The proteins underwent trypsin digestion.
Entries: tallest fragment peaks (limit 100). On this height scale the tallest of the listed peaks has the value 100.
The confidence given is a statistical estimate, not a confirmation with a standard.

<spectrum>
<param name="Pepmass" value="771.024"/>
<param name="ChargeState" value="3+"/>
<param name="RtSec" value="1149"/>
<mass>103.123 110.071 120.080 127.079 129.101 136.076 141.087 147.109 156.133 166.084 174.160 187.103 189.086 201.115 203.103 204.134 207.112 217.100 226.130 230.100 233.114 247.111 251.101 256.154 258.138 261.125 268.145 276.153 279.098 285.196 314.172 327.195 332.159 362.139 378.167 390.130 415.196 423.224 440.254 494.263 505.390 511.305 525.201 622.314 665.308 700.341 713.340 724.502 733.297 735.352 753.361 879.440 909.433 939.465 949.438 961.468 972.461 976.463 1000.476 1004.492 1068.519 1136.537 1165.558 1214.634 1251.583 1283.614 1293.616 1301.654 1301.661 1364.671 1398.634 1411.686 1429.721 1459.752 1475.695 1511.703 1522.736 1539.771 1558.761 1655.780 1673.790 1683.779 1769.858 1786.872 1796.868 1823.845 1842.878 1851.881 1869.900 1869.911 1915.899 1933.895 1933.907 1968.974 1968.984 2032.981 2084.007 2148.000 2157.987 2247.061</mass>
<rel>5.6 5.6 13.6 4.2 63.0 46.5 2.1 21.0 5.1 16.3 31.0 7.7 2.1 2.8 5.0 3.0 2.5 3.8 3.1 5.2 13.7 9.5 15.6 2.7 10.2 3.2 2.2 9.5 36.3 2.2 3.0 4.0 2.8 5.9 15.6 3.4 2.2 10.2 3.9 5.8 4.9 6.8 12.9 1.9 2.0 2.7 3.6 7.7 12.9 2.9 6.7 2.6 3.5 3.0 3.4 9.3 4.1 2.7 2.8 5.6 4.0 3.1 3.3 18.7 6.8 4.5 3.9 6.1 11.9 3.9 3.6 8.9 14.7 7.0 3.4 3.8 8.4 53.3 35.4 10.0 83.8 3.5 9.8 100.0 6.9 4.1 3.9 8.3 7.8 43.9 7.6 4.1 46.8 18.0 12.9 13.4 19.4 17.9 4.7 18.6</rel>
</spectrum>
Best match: YDVM[Oxidation]IDEQSPRPNQQAFEK (very strong)
PTMs: oxidation on M4; Chemical formula: C99H151N27O35S; Calculated monoisotopic mass: 2310.0587 Da; Bond coverage: 14 of 18; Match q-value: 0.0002; Neutral mass: 2310.050 Da
Peak labels:
1786.872  y_15
1673.790  y_14
129.101  y_1-H2O
1933.907  y_16
136.076  Y immonium
1869.911  y_16-CH4SO
279.098  b_2
1558.761  y_13
2084.007  y_18-CH4SO
1214.634  y_10
1968.974  y_17-CH4SO
2148.000  y_18
378.167  b_3
251.101  a_2
1429.721  y_12
120.080  F immonium
2032.981  y_17
525.201  b_4
1301.661  y_11
423.224  y_3
1655.780  y_14-H2O
1769.858  y_15-NH3
247.111  internal VM[Oxidation]
276.153  y_2
961.468  y_8
1915.899  y_16-H2O
362.139  internal DVM[Oxidation]
494.263  y_4
261.125  internal M[Oxidation]I
622.314  y_5